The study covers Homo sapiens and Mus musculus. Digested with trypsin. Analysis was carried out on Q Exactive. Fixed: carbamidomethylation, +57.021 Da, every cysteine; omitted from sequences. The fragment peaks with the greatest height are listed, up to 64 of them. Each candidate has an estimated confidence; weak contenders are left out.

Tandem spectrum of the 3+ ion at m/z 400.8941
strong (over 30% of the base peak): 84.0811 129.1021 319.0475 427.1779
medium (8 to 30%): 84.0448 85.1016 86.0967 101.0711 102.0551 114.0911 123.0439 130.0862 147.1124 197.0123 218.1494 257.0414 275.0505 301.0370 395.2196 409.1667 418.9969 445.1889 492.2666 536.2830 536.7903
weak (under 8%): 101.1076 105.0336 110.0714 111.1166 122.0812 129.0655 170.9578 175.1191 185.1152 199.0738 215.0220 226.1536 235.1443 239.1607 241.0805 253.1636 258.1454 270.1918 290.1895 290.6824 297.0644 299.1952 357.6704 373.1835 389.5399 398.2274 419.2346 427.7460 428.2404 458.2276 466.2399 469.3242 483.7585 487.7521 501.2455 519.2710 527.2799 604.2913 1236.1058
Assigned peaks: 147.1124 y1 +K, 218.1494 y2 +A, 604.2913 y5 +EQE, 466.2399 y8^2+ +AKQ, 270.1918 b2 +LR, 469.3242 b4 +AK, 299.1952 b5^2+ +Q, 427.7460 b7^2+ +EQ, 492.2666 b8^2+ +E, 129.1021 y1-18, 130.0862 y1-17, 458.2276 y4-17, 357.6704 y6-18^2+, 253.1636 b2-17, 290.1895 b5-18^2+, 290.6824 b5-17^2+, 419.2346 b7-17^2+, 483.7585 b8-17^2+, 519.2710 b9-17^2+, 395.2196 precursor-17^3+, 84.0448 imm. E-18, 84.0811 imm. K-17, 86.0967 imm. L/I, 101.0711 imm. Q, 101.1076 imm. K, 102.0551 imm. E
Likeliest peptide: LRAKQEQEAK (99%)
Modified residues: none; Mass error: -1.5 ppm; Share of listed intensity explained: 51%; Bonds covered: 6 of 9; Protein match: Lupus La protein (SSB, P05455); Protein positions: 205-214; Taxon: Homo sapiens; Stretches of unproven order: L1-R2, A3-K4, E6-Q7